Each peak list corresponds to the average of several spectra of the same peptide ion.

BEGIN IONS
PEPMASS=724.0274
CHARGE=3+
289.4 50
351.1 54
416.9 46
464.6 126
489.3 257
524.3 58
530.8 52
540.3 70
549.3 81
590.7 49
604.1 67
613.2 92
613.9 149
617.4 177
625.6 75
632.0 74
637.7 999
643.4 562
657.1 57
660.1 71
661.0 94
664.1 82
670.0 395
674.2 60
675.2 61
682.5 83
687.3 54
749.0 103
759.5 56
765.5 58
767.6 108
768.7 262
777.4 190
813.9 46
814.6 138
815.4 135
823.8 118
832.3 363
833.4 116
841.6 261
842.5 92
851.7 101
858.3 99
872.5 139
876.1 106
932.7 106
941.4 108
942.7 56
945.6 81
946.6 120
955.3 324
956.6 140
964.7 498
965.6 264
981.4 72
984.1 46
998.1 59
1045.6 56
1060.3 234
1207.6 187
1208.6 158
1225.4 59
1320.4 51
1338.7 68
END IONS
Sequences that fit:
1. ELPEWSHQAFLNTQSLNR | probable, 90%
Molecular formula: C96H144N28O30 | Calculated mass: 2169.0603 Da | Explained intensity: 44% | Protein: Pre-mRNA-splicing factor brr2 (brr2, Q9UT24) | Residues: 505-522 | Order taken from the database: E1-L2, P3-E4, W5-F10, N12-T13, S15-L16, N17-R18
Peak labels:
  416.9 y7(2+)
  489.3 y4
  530.8 b9-H2O(2+)
  613.2 b10(2+)
  617.4 y5
  643.4 y16(3+)
  661.0 b11-H2O(2+)
  670.0 b11(2+)
  777.4 b13(2+)
  832.3 y7
  833.4 y7 iso1
  841.6 b14(2+)
  851.7 y14(2+)
  876.1 b15-H2O(2+)
  932.7 b16-H2O(2+)
  941.4 b16(2+)
  945.6 y8
  964.7 y16(2+)
  1207.6 b10-H2O
  1208.6 b10-H2O iso1
  1225.4 b10
  1338.7 b11

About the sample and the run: The sample was taken from Schizosaccharomyces pombe. Fragmentation was done with CID. The fragment scans are low resolution (about ±0.5 m/z).